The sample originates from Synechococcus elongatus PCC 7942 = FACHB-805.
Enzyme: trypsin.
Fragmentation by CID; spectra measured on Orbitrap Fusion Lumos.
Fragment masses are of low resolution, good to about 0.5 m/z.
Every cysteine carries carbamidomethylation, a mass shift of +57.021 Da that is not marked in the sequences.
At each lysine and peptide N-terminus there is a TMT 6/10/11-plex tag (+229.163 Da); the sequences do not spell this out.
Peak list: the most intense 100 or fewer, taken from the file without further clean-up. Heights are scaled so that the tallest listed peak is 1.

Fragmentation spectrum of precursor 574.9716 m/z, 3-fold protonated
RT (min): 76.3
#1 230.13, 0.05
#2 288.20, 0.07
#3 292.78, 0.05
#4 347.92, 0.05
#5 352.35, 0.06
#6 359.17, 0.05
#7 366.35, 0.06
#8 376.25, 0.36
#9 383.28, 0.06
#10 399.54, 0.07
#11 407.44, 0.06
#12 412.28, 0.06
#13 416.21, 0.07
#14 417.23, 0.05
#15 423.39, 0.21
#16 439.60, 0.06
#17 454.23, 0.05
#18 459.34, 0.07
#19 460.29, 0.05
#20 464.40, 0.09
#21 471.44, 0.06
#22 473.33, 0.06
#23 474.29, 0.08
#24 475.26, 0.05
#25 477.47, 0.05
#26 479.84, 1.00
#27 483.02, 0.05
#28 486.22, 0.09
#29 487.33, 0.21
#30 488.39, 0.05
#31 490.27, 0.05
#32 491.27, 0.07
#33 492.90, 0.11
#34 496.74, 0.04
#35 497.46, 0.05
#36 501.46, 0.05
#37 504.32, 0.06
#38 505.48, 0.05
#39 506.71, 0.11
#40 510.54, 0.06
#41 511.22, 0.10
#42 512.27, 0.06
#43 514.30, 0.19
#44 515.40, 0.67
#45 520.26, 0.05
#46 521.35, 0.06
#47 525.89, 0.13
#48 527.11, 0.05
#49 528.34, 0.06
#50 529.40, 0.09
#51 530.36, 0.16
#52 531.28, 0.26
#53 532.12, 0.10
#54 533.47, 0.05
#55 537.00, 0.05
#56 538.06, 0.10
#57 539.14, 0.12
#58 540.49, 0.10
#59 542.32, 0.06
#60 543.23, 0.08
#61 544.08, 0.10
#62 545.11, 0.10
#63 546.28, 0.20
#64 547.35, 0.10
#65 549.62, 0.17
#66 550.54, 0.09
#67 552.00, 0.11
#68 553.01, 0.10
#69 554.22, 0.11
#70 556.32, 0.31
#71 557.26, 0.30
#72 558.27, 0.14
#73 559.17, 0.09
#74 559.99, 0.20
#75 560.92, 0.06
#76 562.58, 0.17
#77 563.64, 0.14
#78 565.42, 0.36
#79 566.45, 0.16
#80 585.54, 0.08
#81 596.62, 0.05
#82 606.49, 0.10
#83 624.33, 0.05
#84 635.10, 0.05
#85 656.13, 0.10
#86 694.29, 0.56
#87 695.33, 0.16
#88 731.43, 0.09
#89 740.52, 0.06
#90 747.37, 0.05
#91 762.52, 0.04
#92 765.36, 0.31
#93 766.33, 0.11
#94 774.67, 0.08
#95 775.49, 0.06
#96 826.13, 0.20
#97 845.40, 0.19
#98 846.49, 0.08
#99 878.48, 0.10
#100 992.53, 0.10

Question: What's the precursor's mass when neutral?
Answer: (m/z − 1.00728) × 3 = 1721.893 Da.

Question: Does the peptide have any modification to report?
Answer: No modifications to list.

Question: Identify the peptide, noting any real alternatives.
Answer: EQPFNLAYDQLR (confidence 0.99)

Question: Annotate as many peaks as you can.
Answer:
- y2, 288.20
- b1, 359.17
- y6^2, 383.28
- y3, 416.21
- a2, 459.34
- b6^2, 479.84
- b2, 487.33
- b2+i, 488.39
- y8^2, 496.74
- b7^2, 515.40
- y4, 531.28
- y4+i, 532.12
- a3, 556.32
- y5, 694.29
- y5+i, 695.33
- b4, 731.43
- y6, 765.36
- y6+i, 766.33
- b5, 845.40
- b5+i, 846.49
- y7, 878.48
- y8, 992.53